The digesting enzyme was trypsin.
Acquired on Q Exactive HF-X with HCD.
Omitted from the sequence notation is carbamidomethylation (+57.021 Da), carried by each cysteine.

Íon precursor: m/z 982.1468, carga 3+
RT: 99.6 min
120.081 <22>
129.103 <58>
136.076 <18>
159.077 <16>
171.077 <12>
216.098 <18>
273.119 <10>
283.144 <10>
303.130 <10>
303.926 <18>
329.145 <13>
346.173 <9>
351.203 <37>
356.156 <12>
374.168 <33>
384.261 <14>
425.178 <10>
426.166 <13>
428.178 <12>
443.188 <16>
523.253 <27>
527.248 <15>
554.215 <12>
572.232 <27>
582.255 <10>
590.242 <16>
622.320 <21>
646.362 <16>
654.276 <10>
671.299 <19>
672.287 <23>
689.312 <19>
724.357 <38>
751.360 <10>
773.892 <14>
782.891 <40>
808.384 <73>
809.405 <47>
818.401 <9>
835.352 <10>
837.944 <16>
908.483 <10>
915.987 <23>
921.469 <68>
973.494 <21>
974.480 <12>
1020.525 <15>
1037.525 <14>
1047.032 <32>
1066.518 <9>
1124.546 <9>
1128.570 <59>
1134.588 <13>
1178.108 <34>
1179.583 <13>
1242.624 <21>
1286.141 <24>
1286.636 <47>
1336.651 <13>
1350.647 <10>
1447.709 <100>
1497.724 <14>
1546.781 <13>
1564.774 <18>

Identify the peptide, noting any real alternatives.
ASNTSEVYFDGVKVPSENVLGEVGDGFK
Chance of being right: 0.99
Close rivals: none in contention

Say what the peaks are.
351.203 [y3 +GFK]; 523.253 [y5 +GD]; 622.320 [y6 +V]; 751.360 [y7 +E]; 808.384 [y8 +G]; 921.469 [y9 +L]; 1134.588 [y11 +NV]; 1350.647 [y13 +SE]; 1447.709 [y14 +P]; 724.357 [y14++]; 1546.781 [y15 +V]; 773.892 [y15++]; 837.944 [y16++ +K]; 915.987 [y18++ +GV]; 973.494 [y19++ +D]; 1047.032 [y20++ +F]; 1128.570 [y21++ +Y]; 1178.108 [y22++ +V]; 1242.624 [y23++ +E]; 1286.141 [y24++ +S]; 1336.651 [y25++ +T]; 159.077 [b2 +AS]; 273.119 [b3 +N]; 374.168 [b4 +T]; 590.242 [b6 +SE]; 689.312 [b7 +V]; 1497.724 [b14]; 129.103 [y1-H2O]; 356.156 [b4-H2O]; 443.188 [b5-H2O]; 572.232 [b6-H2O]; 671.299 [b7-H2O]; 672.287 [b7-NH3]; 835.352 [b8-NH3]; 346.173 [a4]; 216.098 [internal-NT]; 303.130 [internal-SNT]; 329.145 [internal-VGDG]; 384.261 [internal-GVKV]; 426.166 [internal-YFD]; 428.178 [internal-PSEN]; 527.248 [internal-PSENV]; 120.081 [immonium F]; 136.076 [immonium Y]; 1286.636 [y24++ isotope]